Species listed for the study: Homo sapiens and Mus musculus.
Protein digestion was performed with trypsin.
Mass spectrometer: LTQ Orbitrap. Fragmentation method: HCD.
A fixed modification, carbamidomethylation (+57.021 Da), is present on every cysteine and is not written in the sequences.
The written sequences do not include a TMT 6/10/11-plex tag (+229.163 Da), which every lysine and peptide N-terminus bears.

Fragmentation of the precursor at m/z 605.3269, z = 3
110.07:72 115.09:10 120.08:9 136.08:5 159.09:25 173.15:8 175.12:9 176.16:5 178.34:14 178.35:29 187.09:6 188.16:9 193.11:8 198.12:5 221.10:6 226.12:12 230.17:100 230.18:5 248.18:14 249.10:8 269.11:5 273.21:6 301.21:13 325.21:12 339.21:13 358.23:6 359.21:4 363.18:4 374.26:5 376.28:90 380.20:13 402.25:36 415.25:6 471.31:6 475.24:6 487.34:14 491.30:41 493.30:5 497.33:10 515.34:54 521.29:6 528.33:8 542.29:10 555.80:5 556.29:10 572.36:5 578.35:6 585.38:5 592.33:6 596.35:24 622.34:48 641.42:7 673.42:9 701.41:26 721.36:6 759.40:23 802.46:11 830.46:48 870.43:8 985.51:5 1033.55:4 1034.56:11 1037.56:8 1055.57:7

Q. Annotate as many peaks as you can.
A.
y1 +K 376.28
y2 +D 491.30
y3 +M 622.34
y4 +H 759.40
y4^2+ 380.20
b1 +A 301.21
b2 +T 402.25
b3 +I 515.34
b4 +W 701.41
b5 +E 830.46
b7 +PQ 1055.57
y5-NH3 870.43
b3-H2O 497.33
b7-H2O 1037.56
a1 273.21
a2 374.26
a3 487.34
a4 673.42
a5 802.46
internal-PQ-CO 198.12
internal-PQ 226.12
internal-HM 269.11
internal-PQH 363.18
immonium H 110.07
immonium W 159.09
tag ion 230.17

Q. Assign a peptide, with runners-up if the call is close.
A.
1. ATIWEPQHMDK [99%]